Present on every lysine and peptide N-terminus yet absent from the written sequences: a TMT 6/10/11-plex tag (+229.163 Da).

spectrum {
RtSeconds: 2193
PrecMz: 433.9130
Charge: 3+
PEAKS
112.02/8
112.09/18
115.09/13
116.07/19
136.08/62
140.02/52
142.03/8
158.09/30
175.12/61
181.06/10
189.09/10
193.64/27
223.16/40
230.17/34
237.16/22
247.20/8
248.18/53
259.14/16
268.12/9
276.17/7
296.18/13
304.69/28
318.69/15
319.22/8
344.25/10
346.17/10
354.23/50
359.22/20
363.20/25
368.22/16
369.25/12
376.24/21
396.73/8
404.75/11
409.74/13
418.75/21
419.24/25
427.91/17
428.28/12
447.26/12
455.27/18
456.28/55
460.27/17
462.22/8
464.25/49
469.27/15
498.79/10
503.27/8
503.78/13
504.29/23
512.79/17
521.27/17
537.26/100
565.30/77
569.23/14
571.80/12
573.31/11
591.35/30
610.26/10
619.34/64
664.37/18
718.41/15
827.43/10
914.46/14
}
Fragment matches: 175.12: y1; 276.17: y2; 363.20: y3; 464.25: y4; 565.30: y5; 664.37: y6; 827.43: y7; 914.46: y8; 193.64: b1++; 237.16: b2++; 318.69: b3++; 368.22: b4++; 418.75: b5++; 469.27: b6++; 512.79: b7++; 158.09: y1-NH3; 259.14: y2-NH3; 346.17: y3-NH3; 456.28: b2-NH3; 619.34: b3-NH3; 718.41: b4-NH3; 359.22: b4-H2O++; 409.74: b5-H2O++; 460.27: b6-H2O++; 503.78: b7-H2O++; 427.91: precursor-H2O+++; 189.09: internal TS; 112.09: Imm-R-NH3; 136.08: Imm-Y; 230.17: intact tag
Sequence: RSYVTTSTR
Conf.: 0.99
Runners-up: none close
PTMs: only the fixed ones
Molecular formula: C52[13C]4H95N16[15N]O18
Monoisotopic mass: 1298.7146 Da
Explained intensity: 53%
Bond coverage: 8 of 8
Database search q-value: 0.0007
Source protein: Vimentin (VIM, P08670)
Protein positions: 28-36
Species: Homo sapiens
Observed mass: 1298.717 Da

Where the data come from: organism=Homo sapiens. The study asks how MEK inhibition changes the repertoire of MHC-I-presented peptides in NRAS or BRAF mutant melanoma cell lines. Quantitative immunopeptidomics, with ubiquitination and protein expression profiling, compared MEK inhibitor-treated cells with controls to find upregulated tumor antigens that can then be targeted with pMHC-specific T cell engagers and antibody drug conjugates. Experimental condition: strain: SK-MEL-28; material: melanoma cells. Protease for the digest: trypsin. MS2 spectra: HCD, acquired on Orbitrap Exploris 480.